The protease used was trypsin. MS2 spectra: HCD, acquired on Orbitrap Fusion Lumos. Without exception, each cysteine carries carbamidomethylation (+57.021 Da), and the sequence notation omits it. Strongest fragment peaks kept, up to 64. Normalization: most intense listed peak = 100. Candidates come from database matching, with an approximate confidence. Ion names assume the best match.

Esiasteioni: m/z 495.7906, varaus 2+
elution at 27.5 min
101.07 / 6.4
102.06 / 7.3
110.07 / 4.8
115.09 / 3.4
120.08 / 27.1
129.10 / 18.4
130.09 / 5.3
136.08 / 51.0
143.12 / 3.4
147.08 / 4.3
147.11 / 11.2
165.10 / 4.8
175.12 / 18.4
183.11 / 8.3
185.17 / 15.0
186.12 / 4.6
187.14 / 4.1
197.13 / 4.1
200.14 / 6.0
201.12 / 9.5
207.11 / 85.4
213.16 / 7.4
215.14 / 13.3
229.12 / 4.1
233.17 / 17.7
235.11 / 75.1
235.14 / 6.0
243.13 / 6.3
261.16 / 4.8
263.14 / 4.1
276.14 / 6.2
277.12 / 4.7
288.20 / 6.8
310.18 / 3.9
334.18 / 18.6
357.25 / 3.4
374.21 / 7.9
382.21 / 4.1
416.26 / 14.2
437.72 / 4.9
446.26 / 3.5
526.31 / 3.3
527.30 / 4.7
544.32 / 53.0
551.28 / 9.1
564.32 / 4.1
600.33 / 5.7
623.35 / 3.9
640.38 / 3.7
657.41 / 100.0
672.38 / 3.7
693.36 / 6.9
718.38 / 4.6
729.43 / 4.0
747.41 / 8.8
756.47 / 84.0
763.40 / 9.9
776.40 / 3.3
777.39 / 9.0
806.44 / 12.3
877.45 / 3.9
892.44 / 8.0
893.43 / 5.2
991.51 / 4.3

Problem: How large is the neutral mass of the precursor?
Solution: 989.567 Da, found by subtracting 1.00728 from the m/z and multiplying the difference by 2.

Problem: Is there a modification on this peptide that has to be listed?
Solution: No.

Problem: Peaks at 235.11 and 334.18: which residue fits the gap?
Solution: A gap of 99.07 fits valine (V), residue mass 99.07.

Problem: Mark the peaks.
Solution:
657.41  y5
207.11  a2
756.47  y6
235.11  b2
544.32  y4
136.08  Imm-Y
334.18  b3
175.12  y1
185.17  int VL-CO
416.26  y3
213.16  int VL
288.20  y2
101.07  Imm-Q
235.14  int YV-CO
527.30  y4-NH3
263.14  int YV
640.38  y5-NH3
526.31  y4-H2O

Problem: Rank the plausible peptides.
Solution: AYVLQQIR
Match confidence: confident, 99%

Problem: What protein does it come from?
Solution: Peroxidase 27 (PER27, Q43735), residues 276 to 283 (other genes whose proteins hold it: 1).

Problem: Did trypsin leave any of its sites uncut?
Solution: None present.

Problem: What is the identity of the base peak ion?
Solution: The m/z 657.41 peak is y5, meaning the last 5 residues (LQQIR), charge 1+.

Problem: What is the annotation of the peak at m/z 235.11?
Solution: The signal at m/z 235.11 is annotated b2: the first 2 residues (AY), charge 1+.